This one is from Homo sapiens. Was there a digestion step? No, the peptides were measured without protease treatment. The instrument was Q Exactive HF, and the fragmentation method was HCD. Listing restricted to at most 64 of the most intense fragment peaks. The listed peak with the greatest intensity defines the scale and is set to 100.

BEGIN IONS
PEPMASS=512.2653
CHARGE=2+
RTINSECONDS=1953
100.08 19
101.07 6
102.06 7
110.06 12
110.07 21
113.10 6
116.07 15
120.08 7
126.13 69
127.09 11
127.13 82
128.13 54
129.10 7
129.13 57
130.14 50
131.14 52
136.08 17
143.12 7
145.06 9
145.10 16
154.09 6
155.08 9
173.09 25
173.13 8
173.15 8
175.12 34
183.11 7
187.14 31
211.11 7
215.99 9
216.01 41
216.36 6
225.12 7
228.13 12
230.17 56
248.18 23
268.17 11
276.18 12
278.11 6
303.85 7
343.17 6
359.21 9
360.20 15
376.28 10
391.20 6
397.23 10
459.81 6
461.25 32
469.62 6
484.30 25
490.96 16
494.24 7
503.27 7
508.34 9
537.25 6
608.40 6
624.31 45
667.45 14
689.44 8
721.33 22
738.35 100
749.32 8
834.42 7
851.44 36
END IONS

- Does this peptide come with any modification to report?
  Modifications to report: none.

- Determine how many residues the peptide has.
  Peptide length = 9 residues.

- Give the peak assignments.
  y1 175.12; y3 360.20; y4 461.25; y5 624.31; y6 738.35; y7 851.44; b2 173.09; y3-NH3 343.17; y6-NH3 721.33; y7-NH3 834.42; b2-H2O 155.08; b3-H2O 268.17; a2 145.10; Q immonium 101.07; Y immonium 136.08

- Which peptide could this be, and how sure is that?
  1) ATINYTGQR - firm, 99%

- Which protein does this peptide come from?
  Long-chain fatty acid transport protein 3 (SLC27A3, Q5K4L6), residues 433 to 441.

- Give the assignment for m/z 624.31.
  At m/z 624.31: y5, corresponding to the last 5 residues (YTGQR), charge 1+.